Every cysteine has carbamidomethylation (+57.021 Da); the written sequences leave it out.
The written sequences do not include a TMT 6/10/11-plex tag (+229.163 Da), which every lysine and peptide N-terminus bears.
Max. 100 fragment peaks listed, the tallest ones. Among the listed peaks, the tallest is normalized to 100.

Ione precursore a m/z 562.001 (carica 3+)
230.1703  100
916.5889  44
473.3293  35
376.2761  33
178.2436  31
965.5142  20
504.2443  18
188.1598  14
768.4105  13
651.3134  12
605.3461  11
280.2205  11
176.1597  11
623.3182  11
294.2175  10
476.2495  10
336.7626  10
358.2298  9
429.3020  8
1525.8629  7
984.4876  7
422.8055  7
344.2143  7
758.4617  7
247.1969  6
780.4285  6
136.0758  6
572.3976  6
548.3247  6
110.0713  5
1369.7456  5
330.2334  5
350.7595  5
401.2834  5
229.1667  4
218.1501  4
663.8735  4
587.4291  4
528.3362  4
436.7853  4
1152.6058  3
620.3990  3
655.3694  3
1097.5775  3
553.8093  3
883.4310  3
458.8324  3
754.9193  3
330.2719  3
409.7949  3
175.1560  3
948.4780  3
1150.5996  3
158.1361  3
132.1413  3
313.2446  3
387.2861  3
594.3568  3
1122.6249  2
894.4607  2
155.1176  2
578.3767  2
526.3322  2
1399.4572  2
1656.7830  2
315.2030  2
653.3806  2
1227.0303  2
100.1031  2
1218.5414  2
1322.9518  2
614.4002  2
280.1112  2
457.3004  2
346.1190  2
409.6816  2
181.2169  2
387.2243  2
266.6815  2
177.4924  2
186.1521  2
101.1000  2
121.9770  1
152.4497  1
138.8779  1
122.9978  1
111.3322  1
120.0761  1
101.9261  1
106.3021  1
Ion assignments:
376.2761  y1
548.3247  y3
605.3461  y4
768.4105  y5
883.4310  y6
984.4876  y7
1097.5775  y8
587.4291  b1
294.2175  b1^2+
350.7595  b2^2+
401.2834  b3^2+
916.5889  b4
136.0758  imm(Y)
230.1703  tag ion
Rank 1: KITDYGGDK
How sure: very high, 99%
Mods: only the fixed ones
Matched intensity: 39%
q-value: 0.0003
Taxon: Homo sapiens
Residues whose order the peaks leave open: G7-D8

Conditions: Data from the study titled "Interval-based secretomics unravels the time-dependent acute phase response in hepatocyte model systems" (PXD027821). The sample derives from Homo sapiens. Sample conditions: material: secretome (cell culture supernatant). Proteolysis: trypsin. Instrument: Q Exactive.